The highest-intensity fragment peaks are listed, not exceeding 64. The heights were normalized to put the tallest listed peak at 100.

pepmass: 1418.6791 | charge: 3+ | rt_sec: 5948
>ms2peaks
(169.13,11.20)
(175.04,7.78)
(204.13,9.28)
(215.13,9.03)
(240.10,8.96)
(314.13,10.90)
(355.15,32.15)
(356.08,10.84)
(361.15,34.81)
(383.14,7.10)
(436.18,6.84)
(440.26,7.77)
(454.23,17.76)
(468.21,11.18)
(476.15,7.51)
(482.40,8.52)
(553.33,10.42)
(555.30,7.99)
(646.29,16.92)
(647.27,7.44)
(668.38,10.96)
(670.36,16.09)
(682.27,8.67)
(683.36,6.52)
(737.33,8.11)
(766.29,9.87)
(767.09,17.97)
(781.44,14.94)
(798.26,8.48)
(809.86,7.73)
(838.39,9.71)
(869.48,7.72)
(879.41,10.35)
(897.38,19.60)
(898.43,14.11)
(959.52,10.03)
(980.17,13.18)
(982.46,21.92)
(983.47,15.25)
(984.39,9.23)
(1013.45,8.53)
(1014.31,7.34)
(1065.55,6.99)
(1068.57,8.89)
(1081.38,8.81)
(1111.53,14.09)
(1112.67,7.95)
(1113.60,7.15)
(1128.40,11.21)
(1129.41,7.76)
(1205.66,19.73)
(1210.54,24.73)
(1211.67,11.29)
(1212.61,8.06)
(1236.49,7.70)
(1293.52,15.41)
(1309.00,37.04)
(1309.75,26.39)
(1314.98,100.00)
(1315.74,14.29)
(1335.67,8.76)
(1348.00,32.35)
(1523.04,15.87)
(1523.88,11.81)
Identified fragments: 175.04: y1, 361.15: y3, 476.15: y4, 646.29: y6, 1236.49: y11, 1335.67: y12, 766.29: y14^2, 809.86: y15^2, 1309.00: y24^2, 1523.04: y28^2, 215.13: b2, 314.13: b3, 482.40: b5, 553.33: b6, 668.38: b7, 781.44: b8, 1111.53: b11, 1210.54: b12, 383.14: a4, 454.23: a5, 647.27: y6 iso1, 1112.67: b11 iso1, 1211.67: b12 iso1
Top candidate: VDVPAADLSDQVPDTDSETRIILQGSPVVQM[Oxidation]AEDAVDGER (confidence 0.99)
PTMs: oxidation on M31
Formula: C177H289N49O70S
Cleavages seen: 17 of 39
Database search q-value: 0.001
Organism: Mus musculus

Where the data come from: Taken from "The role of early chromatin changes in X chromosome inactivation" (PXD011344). The sample was sourced from Mus musculus. Proteins were cut into peptides with trypsin. Fragmentation was carried out by HCD, with Orbitrap Fusion as the instrument. Fragment tolerance: 0.5 m/z.